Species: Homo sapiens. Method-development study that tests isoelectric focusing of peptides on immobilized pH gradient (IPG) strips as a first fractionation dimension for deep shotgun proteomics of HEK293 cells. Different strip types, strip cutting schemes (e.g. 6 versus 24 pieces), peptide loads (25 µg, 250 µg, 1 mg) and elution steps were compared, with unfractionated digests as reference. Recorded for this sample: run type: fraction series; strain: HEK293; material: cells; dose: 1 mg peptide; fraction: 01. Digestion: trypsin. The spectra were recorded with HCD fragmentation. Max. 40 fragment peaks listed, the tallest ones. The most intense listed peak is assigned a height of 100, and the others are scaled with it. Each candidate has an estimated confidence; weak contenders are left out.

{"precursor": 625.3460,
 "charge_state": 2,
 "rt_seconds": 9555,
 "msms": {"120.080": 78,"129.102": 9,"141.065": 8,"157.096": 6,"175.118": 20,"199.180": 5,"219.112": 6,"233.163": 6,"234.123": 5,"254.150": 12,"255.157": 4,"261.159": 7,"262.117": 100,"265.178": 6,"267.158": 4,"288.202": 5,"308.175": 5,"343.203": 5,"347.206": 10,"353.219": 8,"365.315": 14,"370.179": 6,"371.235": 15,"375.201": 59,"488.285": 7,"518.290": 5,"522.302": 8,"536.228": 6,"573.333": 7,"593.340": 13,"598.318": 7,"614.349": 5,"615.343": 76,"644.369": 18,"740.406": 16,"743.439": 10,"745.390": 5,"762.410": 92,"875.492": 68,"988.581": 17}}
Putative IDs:
  [+43.0058]-AFLLFPTIER	0.99
Molecular formula: C60H92N14O15; Source protein: Lipid droplet-associated hydrolase (LDAH, Q9H6V9); Position in protein: 160-169; Observed mass: 1248.677 Da
Annotation: imm. F at 120.080 | y1 at 175.118 | internal-FL-CO at 233.163 | a2 at 234.123 | internal-FL at 261.159 | b2 at 262.117 | y5²⁺ at 308.175 | a3 at 347.206 | b3 at 375.201 | b4 at 488.285 | y4 at 518.290 | y5-NH3 at 598.318 | y5 at 615.343 | y6-NH3 at 745.390 | y6 at 762.410 | y7 at 875.492 | y8 at 988.581